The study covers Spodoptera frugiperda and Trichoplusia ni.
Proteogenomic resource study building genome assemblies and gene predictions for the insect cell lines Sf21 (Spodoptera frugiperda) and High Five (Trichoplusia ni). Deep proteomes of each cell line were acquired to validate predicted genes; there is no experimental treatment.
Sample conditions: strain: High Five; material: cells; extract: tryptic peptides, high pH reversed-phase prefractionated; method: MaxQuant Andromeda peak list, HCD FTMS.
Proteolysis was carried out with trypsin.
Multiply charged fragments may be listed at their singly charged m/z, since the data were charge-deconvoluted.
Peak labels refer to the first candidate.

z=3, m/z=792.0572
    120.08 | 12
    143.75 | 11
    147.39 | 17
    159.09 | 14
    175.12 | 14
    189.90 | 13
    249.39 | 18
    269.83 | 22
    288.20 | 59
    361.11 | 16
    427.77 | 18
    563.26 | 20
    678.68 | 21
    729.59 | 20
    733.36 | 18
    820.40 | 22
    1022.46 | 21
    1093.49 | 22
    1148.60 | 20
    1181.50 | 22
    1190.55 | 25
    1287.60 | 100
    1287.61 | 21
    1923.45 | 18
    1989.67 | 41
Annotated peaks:
175.12  y1
288.20  y2
563.26  y4
820.40  y7
1022.46  y9
1093.49  y10
1190.55  y11
1287.60  y12
Likeliest peptide: GSLSPLTLSGSSPPASDSAVC[Carbamidomethyl]DLR
Est. probability: 90%
Mods: carbamidomethylation on C21
Precursor error: +0.7 ppm
Explained intensity: 47%
Cleavages seen: 8 of 23
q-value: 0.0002
Neutral mass: 2373.150 Da